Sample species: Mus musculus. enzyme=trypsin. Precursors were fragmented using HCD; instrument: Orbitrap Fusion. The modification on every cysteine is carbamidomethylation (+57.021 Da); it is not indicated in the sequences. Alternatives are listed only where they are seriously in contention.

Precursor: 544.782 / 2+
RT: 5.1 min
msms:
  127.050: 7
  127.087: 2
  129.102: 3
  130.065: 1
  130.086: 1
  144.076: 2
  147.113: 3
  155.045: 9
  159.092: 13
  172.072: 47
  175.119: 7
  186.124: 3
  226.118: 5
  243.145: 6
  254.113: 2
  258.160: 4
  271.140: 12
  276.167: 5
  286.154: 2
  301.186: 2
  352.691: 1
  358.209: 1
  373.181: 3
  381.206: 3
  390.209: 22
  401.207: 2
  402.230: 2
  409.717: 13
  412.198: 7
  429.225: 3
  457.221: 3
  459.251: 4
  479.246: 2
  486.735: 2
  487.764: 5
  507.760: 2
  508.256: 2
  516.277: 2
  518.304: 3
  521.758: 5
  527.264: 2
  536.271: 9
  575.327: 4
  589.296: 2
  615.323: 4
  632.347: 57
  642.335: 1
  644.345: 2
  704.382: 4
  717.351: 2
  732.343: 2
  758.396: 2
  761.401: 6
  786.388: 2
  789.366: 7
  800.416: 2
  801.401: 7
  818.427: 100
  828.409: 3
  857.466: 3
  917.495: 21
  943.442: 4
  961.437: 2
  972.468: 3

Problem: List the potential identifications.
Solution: GNVWK[GG]NTR (confident, 99%)

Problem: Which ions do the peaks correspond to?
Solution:
144.076  a2+
155.045  b2-NH3+
159.092  immonium W
172.072  b2+
175.119  y1+
243.145  a3+
254.113  b3-NH3+
258.160  VW-CO internal
271.140  b3+
276.167  y2+
286.154  VW internal
373.181  y3-NH3+
390.209  y3+
401.207  y5-NH3++
409.717  y5++
429.225  a4+
457.221  b4+
459.251  y6++
507.760  y7-NH3++
516.277  y7++
536.271  precursor-NH3++
615.323  y4-NH3+
632.347  y4+
642.335  NVWK[GG] internal
800.416  y5-H2O+
801.401  y5-NH3+
818.427  y5+
917.495  y6+

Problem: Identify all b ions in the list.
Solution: b2, b3 and b4.

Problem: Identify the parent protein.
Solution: Cytochrome P450 2C37 (Cyp2c37, P56654), residues 117 to 124 (not unique: other genes encoding it, 1).

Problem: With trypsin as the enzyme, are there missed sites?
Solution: No.